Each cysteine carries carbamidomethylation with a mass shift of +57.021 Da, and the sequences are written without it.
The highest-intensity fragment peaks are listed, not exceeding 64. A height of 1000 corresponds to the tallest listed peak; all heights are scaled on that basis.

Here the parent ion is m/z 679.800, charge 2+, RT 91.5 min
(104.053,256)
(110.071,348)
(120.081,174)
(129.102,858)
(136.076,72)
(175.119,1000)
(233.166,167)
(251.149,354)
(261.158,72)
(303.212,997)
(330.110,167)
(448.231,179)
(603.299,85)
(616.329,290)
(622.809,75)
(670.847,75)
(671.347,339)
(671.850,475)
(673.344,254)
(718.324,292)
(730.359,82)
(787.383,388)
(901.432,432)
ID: (-17.03)-QSMQNGGGPACLR
Conf.: very strong
Mods: cyclisation to pyroglutamate on the N-terminus; Matched intensity: 41%; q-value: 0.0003; Source protein: N-succinylarginine dihydrolase (astB, Q88EI5); Organism: Pseudomonas putida; Measured neutral mass: 1357.585 Da; Stretches of unproven order: Q1-M3, P9-A10, C11-L12
Labelled peaks: 175.12 (y_1) | 901.43 (y_9) | 787.38 (y_8) | 616.33 (y_5) | 104.05 (imm M) | 673.34 (y_6) | 448.23 (y_3) | 330.11 (b_3) | 730.36 (y_7)

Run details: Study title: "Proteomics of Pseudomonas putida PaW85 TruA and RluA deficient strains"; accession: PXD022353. In terms of species, the sample is from Pseudomonas putida KT2440. Sample details: strain: PaW85 (KT2440 isogenic); material: whole cells; genotype: truA deletion; medium: M9 glucose + casamino acids; time: mid-log phase. Proteins were digested with trypsin. The instrument in this experiment was LTQ Orbitrap XL.